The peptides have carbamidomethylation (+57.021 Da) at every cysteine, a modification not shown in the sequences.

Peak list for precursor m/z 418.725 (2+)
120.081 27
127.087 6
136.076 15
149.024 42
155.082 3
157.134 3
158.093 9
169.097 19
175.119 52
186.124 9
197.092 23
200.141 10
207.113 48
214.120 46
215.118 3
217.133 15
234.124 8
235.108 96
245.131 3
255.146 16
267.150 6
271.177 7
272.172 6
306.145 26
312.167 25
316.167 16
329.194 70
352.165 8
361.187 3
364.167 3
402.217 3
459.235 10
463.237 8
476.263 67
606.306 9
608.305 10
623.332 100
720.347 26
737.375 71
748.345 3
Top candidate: VNFFGPR
Estimated confidence: 99%
Theoretical neutral mass: 835.4341 Da | Bonds covered: 6 of 6 | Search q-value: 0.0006 | Neutral mass: 835.435 Da
Fragment ions: imm. F = 120.08, GP-CO internal = 127.09, GP internal = 155.08, y1-NH3 = 158.09, y1 = 175.12, a2 = 186.12, b2-NH3 = 197.09, b2 = 214.12, y2-NH3 = 255.15, y2 = 272.17, y5^2+ = 312.17, y3 = 329.19, FFG internal = 352.17, b3 = 361.19, y4-NH3 = 459.24, y4 = 476.26, y5-NH3 = 606.31, y5 = 623.33, y6-NH3 = 720.35, y6 = 737.38

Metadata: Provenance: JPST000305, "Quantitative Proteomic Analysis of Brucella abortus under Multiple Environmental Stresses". The sample originates from Brucella abortus. Recorded for this sample: strain: 104-M; material: cells. enzyme=trypsin. Instrument for these spectra: Q Exactive.